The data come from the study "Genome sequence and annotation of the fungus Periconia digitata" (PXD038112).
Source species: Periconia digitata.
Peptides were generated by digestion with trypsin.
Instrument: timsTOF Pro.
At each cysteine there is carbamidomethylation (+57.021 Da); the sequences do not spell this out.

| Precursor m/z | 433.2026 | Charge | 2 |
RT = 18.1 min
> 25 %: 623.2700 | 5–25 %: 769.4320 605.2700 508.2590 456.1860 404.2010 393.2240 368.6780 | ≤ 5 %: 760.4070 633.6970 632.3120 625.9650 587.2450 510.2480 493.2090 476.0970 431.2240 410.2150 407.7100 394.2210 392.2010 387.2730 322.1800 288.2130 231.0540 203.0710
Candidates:
#1 EIDDAFR - 0.98
Mods: none
Theoretical neutral mass: 864.3977 Da
Mass error: -8.2 ppm
Explained intensity: 64%
Bond coverage: 4 of 6
Protein: SUI1 domain-containing protein (PDIGIT_LOCUS6971, A0A9W4XJ72)
Residues: 295-301
Neutral mass: 864.391 Da
Residues whose order the peaks leave open: A5-R7
Ion assignments:
623.2700  y5
393.2240  y3
508.2590  y4
605.2700  y5-H2O
368.6780  y6²⁺